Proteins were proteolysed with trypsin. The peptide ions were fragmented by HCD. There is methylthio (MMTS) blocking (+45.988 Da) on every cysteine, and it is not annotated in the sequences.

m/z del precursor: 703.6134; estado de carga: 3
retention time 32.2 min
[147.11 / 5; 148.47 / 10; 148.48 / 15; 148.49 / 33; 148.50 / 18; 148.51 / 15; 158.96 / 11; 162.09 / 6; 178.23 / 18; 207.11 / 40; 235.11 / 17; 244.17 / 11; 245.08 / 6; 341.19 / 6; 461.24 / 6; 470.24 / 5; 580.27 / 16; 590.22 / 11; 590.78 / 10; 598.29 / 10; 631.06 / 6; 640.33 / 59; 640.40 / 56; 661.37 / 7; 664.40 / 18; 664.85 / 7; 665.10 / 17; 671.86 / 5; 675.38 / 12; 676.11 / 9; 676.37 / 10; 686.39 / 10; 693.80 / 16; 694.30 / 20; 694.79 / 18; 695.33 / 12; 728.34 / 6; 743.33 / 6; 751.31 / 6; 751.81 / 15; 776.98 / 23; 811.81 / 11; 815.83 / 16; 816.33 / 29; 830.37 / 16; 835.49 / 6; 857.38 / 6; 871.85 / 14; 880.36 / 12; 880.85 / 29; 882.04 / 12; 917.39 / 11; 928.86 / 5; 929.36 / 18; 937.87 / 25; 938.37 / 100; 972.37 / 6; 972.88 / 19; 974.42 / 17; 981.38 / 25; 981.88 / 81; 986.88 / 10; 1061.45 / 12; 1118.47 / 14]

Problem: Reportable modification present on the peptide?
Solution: No reportable modification.

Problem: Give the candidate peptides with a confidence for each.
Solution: FSDEEDGRDSDEEGAEGHK
Estimated confidence: confident
Other possibilities: none found

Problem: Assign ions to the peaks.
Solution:
y1	147.11
y3	341.19
y4	470.24
y6	598.29
y13^2+	693.80
y14^2+	751.31
y15^2+	815.83
y16^2+	880.36
y17^2+	937.87
y18^2+	981.38
b2	235.11
y17-H2O^2+	928.86
y17-NH3^2+	929.36
y18-H2O^2+	972.37
a2	207.11
y13^2+ isotope	694.30
y15^2+ isotope	816.33

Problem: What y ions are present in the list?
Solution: y1, y3, y4, y6, y13, y14, y15, y16, y17 and y18.

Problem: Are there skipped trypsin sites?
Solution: The enzyme failed to cut after R8, giving a count of 1.